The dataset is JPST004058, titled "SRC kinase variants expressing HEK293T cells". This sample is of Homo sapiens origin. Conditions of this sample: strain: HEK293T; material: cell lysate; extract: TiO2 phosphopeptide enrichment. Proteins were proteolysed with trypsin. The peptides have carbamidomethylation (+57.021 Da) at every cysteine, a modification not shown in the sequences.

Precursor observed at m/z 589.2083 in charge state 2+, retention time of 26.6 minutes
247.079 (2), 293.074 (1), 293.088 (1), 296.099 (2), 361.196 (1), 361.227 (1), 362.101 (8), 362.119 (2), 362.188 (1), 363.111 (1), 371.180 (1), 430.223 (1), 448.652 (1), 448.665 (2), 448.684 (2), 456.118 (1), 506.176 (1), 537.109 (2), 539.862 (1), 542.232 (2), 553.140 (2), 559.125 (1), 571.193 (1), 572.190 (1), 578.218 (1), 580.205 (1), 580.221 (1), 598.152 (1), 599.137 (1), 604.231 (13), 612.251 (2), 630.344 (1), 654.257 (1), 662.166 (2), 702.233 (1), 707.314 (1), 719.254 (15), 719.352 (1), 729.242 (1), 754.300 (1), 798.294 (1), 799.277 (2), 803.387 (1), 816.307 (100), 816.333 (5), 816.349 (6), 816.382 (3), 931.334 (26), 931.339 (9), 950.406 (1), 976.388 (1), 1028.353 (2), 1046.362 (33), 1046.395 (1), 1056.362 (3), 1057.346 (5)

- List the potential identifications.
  {"MDDPDY[Phospho]WR": "99%"}

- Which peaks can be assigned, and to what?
  816.307 [y5], 1046.362 [y7], 931.334 [y6], 719.254 [y4], 604.231 [y3], 362.101 [b3], 1028.353 [y7-H2O], 799.277 [y5-NH3], 580.205 [p-H2O++], 456.118 [int(PDY[Phospho])], 702.233 [y4-NH3], 361.196 [y2], 798.294 [y5-H2O]

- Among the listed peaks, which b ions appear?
  b3.